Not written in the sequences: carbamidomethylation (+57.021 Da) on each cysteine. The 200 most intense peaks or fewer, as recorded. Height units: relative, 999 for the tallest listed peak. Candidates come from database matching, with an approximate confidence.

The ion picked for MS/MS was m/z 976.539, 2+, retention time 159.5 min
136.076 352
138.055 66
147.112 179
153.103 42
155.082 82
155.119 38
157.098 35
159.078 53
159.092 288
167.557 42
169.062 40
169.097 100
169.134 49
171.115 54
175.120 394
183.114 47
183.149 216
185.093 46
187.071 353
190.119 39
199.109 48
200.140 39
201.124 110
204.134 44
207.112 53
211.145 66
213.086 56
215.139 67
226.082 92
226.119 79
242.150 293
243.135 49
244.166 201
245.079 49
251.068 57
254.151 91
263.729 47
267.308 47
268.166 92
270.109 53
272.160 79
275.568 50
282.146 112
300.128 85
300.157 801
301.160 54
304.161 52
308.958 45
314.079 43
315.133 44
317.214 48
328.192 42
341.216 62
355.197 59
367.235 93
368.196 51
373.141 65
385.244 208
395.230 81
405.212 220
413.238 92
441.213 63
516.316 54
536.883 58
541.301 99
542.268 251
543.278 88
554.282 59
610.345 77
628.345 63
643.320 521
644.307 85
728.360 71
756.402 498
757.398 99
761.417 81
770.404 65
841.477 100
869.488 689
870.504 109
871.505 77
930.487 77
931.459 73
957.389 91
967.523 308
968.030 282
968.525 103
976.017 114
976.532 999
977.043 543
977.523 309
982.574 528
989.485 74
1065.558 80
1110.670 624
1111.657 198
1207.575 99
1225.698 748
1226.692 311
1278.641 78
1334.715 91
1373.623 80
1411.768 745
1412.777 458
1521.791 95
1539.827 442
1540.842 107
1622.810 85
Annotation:
- a2+, 159.078
- immonium W, 159.092
- b2-H2O+, 169.062
- internal GL, 171.115
- y1+, 175.120
- b2+, 187.071
- internal LT, 215.139
- internal IQ, 242.150
- a3+, 272.160
- b3-H2O+, 282.146
- b3+, 300.157
- b3+ M+1, 301.160
- y2+, 304.161
- a4+, 385.244
- b4-H2O+, 395.230
- y3+, 405.212
- b4+, 413.238
- b5+, 541.301
- y4+, 542.268
- y5+, 643.320
- y6+, 756.402
- y12-H2O++, 761.417
- y7+, 869.488
- precursor-H2O++, 967.523
- precursor-H2O++ M+1, 968.030
- precursor-H2O++ M+2, 968.525
- precursor++, 976.532
- y8+, 982.574
- b9-H2O+, 1065.558
- y9+, 1110.670
- y10+, 1225.698
- y10+ M+1, 1226.692
- y11+, 1411.768
- y11+ M+1, 1412.777
- y12+, 1539.827
- y12+ M+1, 1540.842
Best candidate: EGLIQWDKLLLTHTER
Reliability: 0.99
Mods: none | Elemental formula: C88H142N24O26 | Monoisotopic mass: 1951.0527 Da | Share of listed intensity explained: 64% | Taxon: Homo sapiens | Measured neutral mass: 1951.063 Da | Order taken from the database: E1-G2

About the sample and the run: organism=Homo sapiens. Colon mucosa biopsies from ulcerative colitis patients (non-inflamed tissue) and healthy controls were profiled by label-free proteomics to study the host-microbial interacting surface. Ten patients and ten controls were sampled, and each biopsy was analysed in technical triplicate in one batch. Conditions of this sample: material: colon mucosa biopsy (sigmoid); clinical group: ulcerative colitis (non-inflamed tissue); method: nanoLC C18, Q Exactive Plus, positive DDA, label-free. Peptides were generated by digestion with trypsin. Method used for fragmentation: HCD.